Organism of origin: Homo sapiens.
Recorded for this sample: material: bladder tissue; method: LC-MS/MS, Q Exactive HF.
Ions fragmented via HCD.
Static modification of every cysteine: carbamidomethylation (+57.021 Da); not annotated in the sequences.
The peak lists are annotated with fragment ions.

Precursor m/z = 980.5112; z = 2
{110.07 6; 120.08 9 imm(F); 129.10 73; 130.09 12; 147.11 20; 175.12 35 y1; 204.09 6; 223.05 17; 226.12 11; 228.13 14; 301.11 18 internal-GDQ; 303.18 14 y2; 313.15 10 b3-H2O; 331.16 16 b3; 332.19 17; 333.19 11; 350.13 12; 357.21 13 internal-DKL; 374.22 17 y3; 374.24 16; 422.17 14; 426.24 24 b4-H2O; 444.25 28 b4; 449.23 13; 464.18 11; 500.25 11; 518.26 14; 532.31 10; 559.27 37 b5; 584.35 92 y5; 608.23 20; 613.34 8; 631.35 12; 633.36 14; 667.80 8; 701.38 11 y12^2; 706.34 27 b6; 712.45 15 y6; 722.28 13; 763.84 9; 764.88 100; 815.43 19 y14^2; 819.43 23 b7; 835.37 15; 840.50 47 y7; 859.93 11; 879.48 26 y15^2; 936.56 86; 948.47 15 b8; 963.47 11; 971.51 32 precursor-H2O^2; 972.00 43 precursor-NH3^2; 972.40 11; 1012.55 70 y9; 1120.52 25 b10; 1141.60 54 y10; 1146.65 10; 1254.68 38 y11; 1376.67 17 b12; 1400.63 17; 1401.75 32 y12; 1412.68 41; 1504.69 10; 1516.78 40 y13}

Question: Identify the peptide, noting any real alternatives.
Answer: {"SDKLDFLEGDQKPLAQR": 0.99}

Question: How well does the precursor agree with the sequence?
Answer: We calculate m/z 980.5104, so the error is +0.9 ppm.